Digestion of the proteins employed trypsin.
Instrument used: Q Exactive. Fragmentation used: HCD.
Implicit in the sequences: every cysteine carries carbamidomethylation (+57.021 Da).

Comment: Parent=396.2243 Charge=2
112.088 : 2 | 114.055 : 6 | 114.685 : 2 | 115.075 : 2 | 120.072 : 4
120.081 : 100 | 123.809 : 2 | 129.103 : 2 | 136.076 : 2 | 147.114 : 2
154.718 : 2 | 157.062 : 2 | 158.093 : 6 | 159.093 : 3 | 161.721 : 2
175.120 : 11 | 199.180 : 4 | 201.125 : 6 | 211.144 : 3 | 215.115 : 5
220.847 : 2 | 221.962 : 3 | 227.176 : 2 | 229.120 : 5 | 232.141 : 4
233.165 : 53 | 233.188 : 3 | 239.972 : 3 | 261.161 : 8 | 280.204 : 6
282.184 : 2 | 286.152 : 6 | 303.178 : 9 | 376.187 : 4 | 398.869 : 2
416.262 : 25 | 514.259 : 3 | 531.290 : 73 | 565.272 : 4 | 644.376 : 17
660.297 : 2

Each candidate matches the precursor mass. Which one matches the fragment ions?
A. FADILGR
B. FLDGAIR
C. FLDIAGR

Option C.

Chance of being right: 99%
Fragment matches: immonium R-17 (112.088) | immonium F (120.081) | y1-17 (158.093) | y1 (175.120) | internal LD-28 (201.125) | y2-17 (215.115) | internal LD (229.120) | y2 (232.141) | a2 (233.165) | b2 (261.161) | y3-17 (286.152) | y3 (303.178) | b3 (376.187) | y4 (416.262) | y5-17 (514.259) | y5 (531.290) | y6 (644.376)